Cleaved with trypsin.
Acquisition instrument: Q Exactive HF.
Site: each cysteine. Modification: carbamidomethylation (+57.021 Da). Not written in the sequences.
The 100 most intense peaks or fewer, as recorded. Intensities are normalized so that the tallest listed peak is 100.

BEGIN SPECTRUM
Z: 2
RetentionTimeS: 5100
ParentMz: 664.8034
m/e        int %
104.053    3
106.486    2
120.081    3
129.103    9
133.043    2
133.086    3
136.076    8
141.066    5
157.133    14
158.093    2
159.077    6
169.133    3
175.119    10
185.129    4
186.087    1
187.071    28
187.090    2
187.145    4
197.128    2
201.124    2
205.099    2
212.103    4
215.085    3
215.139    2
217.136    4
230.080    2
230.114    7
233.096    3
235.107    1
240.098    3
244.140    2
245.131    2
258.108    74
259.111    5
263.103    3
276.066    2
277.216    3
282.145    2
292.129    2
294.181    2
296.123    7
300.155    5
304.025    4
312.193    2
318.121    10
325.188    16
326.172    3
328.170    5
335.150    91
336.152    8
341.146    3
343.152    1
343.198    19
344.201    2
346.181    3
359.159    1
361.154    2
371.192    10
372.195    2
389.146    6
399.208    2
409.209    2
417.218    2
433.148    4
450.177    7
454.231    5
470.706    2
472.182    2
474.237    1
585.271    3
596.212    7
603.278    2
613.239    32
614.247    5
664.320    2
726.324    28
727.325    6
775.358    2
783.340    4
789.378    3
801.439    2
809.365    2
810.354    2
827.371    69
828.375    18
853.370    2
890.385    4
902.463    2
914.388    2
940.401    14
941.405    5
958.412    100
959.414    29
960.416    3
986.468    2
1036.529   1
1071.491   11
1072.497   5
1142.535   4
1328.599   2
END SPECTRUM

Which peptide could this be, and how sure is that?
ADAIMTIYDCR [high]

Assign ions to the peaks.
{"958.412": "y_7", "335.150": "y_2", "258.108": "b_3", "827.371": "y_6", "613.239": "y_4", "959.414": "y_7 13C", "187.071": "b_2", "726.324": "y_5", "343.198": "a_4", "828.375": "y_6 13C", "157.133": "internal AI-CO", "940.401": "y_7-H2O", "1071.491": "y_8", "175.119": "y_1", "318.121": "y_2-NH3", "371.192": "b_4", "336.152": "y_2 13C", "136.076": "Imm-Y", "596.212": "y_4-NH3", "450.177": "y_3", "230.114": "a_3", "159.077": "a_2", "727.325": "y_5 13C", "1072.497": "y_8 13C", "259.111": "b_3 13C", "300.155": "internal DAI", "941.405": "y_7-H2O 13C", "614.247": "y_4 13C", "328.170": "internal IMT-H2O", "185.129": "internal AI", "1142.535": "y_9", "217.136": "internal IM-CO", "433.148": "y_3-NH3", "187.145": "internal TI-CO", "233.096": "internal MT", "215.085": "internal MT-H2O", "240.098": "b_3-H2O", "585.271": "b_6-H2O", "960.416": "y_7 13C2", "104.053": "Imm-M", "346.181": "internal IMT", "1328.599": "parent", "215.139": "internal TI", "245.131": "internal IM", "276.066": "internal DC", "809.365": "y_6-H2O", "205.099": "internal MT-CO", "133.043": "Imm-C(cam)", "158.093": "y_1-NH3", "470.706": "y_7-H2O^2", "603.278": "b_6", "417.218": "internal AIMT", "344.201": "a_4 13C", "372.195": "b_4 13C", "197.128": "internal TI-H2O"}

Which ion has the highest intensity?
Ion: y_7. m/z: 958.412. Corresponds to the last 7 residues (MTIYDCR), charge 1+.

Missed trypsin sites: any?
No missed sites.

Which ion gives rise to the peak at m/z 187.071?
m/z: 187.071 | Ion: b_2 | Description: the first 2 residues (AD), charge 1+